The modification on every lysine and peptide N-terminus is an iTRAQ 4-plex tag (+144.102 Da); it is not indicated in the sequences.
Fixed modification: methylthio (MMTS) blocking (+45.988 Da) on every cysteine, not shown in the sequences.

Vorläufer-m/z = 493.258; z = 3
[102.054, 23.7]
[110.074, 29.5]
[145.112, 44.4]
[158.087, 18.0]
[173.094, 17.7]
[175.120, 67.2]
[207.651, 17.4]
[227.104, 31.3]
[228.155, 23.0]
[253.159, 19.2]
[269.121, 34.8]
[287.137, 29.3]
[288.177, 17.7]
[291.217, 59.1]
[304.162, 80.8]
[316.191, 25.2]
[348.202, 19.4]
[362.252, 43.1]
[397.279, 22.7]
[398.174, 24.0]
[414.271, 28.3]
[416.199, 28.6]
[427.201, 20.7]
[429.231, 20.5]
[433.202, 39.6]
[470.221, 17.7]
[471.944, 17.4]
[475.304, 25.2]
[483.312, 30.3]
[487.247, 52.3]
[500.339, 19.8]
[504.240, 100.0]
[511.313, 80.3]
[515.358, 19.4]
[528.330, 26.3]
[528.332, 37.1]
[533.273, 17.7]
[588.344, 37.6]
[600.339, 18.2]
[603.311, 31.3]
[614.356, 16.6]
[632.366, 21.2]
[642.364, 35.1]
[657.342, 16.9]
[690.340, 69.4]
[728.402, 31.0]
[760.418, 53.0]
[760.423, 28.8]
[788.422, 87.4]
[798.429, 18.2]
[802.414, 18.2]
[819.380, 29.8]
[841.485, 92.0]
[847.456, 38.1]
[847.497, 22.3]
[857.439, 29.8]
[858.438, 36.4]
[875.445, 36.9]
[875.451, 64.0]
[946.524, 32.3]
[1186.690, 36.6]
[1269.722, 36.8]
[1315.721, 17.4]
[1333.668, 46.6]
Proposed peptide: LRNMESVAEER [very high]
PTMs: only the fixed ones | Formula: C57[13C]3H104N19[15N]O21S | Bond coverage: 9 of 10 | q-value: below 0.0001 | From protein: YtxH domain-containing protein (DN052_06405, A0A2W1K899) | Position in protein: 44-54 | Measured neutral mass: 1476.752 Da
Annotation: 504.24 -> y4; 788.42 -> b5; 304.16 -> y2; 511.31 -> b3-NH3; 690.34 -> y6; 175.12 -> y1; 875.45 -> b6; 487.25 -> p-H2O 3+; 433.20 -> y3; 847.46 -> a6; 528.33 -> b3; 858.44 -> b6-NH3; 642.36 -> b4-NH3; 603.31 -> y5; 819.38 -> y7; 857.44 -> b6-H2O; 287.14 -> y2-NH3; 760.42 -> a5; 102.05 -> Imm-E; 429.23 -> b6-H2O 2+; 500.34 -> a3; 207.65 -> b2 2+

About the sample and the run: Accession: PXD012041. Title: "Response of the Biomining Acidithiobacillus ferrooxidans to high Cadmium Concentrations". Sample species: Acidithiobacillus ferrooxidans ATCC 53993. Experimental condition: strain: ATCC 53993; material: cells; itraq mix: control (114), adapted to 100 mM CdSO4 (115), 60 min shock in 75 mM CdSO4 (116). Protease for the digest: trypsin. The mass spectrometer used for acquisition was TripleTOF 5600.